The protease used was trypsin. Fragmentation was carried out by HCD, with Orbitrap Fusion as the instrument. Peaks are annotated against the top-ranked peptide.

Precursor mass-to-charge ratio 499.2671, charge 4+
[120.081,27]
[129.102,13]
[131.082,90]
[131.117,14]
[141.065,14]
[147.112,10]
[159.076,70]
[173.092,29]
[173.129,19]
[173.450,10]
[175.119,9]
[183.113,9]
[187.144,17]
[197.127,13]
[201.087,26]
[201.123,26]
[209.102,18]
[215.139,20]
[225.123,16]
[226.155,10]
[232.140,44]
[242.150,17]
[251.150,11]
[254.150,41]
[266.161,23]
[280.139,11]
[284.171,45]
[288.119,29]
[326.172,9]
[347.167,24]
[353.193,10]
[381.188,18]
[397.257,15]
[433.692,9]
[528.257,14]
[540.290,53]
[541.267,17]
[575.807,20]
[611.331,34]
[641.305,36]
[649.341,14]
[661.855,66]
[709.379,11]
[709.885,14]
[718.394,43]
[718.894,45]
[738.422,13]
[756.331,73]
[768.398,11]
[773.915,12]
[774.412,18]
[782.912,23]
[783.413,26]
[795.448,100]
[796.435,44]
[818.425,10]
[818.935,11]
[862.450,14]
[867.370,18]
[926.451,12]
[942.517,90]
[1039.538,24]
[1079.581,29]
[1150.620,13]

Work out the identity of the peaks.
[(120.081, "imm F"), (129.102, "y1-18"), (131.082, "a2"), (141.065, "b2-18"), (147.112, "y1"), (159.076, "b2"), (173.092, "internal TA"), (173.129, "internal LS-28"), (183.113, "internal LS-18"), (187.144, "internal TL-28"), (197.127, "internal TL-18"), (201.087, "internal AE"), (201.123, "internal LS"), (209.102, "internal AH"), (215.139, "internal TL"), (251.150, "internal LH"), (254.150, "b3-18"), (266.161, "y2-18"), (280.139, "internal AAH"), (284.171, "y2"), (288.119, "internal SAE"), (381.188, "internal TAAH"), (397.257, "y3"), (540.290, "y11^2"), (541.267, "b6-18"), (575.807, "y12^2"), (611.331, "y13^2"), (661.855, "y14^2"), (709.379, "y15-18^2"), (709.885, "y15-17^2"), (718.394, "y15^2"), (718.894, "y15^2 isotope"), (738.422, "y8"), (773.915, "y16-18^2"), (774.412, "y16-17^2"), (782.912, "y16^2"), (783.413, "y16^2 isotope"), (795.448, "y9"), (818.425, "y17^2"), (942.517, "y10"), (1079.581, "y11"), (1150.620, "y12")]

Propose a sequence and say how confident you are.
GTLSAELTAAHFGGGGGLLHK, confident

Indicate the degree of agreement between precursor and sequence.
Since the calculated m/z is 499.2668, the error works out to +0.6 ppm.

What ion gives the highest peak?
The peak at m/z 795.448 comes from y9, that is, the last 9 residues (GGGGGLLHK), charge 1+.

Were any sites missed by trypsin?
Missed cleavages: none.

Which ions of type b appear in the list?
b2.